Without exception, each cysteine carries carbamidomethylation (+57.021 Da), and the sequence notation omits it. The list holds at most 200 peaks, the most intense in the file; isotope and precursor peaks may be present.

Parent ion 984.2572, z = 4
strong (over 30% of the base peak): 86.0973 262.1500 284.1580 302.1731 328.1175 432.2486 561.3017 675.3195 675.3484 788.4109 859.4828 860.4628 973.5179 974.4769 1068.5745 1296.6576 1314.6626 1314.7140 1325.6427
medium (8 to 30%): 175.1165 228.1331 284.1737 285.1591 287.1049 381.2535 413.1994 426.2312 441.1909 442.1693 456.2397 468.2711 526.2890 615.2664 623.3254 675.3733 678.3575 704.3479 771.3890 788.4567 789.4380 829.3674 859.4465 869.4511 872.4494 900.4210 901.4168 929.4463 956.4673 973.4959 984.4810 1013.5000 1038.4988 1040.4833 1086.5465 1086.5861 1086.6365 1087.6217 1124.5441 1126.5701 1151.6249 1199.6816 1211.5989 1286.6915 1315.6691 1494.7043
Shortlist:
1. STLLATIQEHGYPTINLGIVGDNPDDLLNALNEGISR (90%)
Cleavages seen: 15 of 36; Source protein: Gephyrin (GPHN, Q9NQX3); Organism: Homo sapiens; Precursor neutral mass: 3933.000 Da; Order not shown by the fragments: S1-L3, L4-G11, P13-I19, V20-D25, G34-I35
Interpreted peaks:
- 86.0973: imm. L/I
- 175.1165: y1
- 228.1331: internal IN
- 262.1500: y2
- 284.1580: b3-H2O
- 302.1731: b3
- 426.2312: internal PTIN
- 432.2486: y4
- 468.2711: b5-H2O
- 561.3017: y5
- 675.3484: y6
- 771.3890: y7-NH3
- 788.4109: y7
- 859.4465: y8
- 956.4673: y18²⁺
- 973.4959: y9
- 1068.5745: y10-H2O
- 1086.5861: y10
- 1151.6249: b11
- 1199.6816: y11
- 1211.5989: y34³⁺
- 1296.6576: b12-H2O
- 1314.6626: b12
- 1314.7140: y12
- 1315.6691: b12 M+1

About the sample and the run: Taxon: Homo sapiens. Recorded for this sample: material: induced pluripotent stem cells; strain: 32R1-P32. Protein cleavage by trypsin. Measurements were performed with TripleTOF 5600 as the instrument.